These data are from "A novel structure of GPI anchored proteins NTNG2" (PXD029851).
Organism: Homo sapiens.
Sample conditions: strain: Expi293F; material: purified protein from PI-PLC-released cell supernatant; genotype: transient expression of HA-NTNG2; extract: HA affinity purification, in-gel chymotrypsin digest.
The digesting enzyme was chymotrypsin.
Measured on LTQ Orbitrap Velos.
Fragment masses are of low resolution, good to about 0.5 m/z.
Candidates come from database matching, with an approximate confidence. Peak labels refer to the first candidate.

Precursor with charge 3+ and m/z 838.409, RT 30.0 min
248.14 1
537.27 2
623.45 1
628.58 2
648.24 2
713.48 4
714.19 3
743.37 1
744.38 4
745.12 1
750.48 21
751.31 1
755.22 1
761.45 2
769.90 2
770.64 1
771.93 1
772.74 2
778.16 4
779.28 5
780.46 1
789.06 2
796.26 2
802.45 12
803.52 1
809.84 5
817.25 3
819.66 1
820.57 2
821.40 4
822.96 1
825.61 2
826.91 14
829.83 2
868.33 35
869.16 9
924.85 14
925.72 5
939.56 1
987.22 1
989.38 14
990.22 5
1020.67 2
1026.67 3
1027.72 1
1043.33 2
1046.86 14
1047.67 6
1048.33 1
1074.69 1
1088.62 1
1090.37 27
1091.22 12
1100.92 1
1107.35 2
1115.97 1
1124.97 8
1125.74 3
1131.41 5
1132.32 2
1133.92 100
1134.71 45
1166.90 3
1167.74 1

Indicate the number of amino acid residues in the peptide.
Length: 24 residues.

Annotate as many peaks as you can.
y12 2+ at 628.58; y14 2+ at 713.48; b14 2+ at 744.38; y22-H2O 3+ or y22-NH3 3+ at 750.48; b23 3+ at 778.16; b7 at 779.28; b7 13C at 780.46; y17 2+ at 868.33; y18 2+ at 924.85; y19 2+ at 989.38; y10 at 1026.67; y10 13C at 1027.72; y20 2+ at 1046.86; y21 2+ at 1090.37; b22 2+ at 1131.41; y22 2+ at 1133.92; b23 2+ at 1166.90

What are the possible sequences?
SC[+57.0215]SSDELPVLGLTKSGGSDRTIAY (high)

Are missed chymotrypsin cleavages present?
The sequence shows 2: after L10 and L12.